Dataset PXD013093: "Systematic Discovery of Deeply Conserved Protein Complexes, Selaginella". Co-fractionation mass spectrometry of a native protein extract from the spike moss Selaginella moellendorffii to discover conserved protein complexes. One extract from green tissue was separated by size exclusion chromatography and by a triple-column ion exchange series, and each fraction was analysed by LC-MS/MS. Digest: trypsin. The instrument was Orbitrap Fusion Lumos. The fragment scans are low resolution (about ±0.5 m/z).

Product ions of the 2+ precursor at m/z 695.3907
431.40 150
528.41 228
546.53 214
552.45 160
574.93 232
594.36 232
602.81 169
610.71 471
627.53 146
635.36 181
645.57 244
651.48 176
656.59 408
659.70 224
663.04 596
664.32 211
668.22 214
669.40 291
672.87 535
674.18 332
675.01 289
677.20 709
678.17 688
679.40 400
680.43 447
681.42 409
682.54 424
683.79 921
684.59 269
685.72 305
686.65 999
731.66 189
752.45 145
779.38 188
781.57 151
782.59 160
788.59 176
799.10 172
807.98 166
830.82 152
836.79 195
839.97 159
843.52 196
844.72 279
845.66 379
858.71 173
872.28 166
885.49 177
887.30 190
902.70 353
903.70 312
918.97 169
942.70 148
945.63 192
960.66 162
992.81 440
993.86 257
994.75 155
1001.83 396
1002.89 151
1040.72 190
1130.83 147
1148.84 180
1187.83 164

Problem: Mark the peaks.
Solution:
mz,ion
574.93,y10^2
610.71,y11^2
686.65,parent-H2O^2
788.59,y7
885.49,y8-NH3
902.70,y8
960.66,b9
1001.83,y9
1002.89,y9 iso1

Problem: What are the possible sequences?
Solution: AVAFVNETQGLLK, probability 0.99

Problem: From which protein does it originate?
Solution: Uncharacterized protein (SELMODRAFT_115588, D8SF04), residues 744 to 756; number of other genes with the same peptide: 1.

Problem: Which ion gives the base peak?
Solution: The peak at m/z 686.65 is parent-H2O^2: the whole peptide after loss of water.

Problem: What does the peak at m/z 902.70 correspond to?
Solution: m/z 902.70, ion y8, the last 8 residues (NETQGLLK), charge 1+.

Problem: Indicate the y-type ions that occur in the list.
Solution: y7, y8, y9, y10 and y11.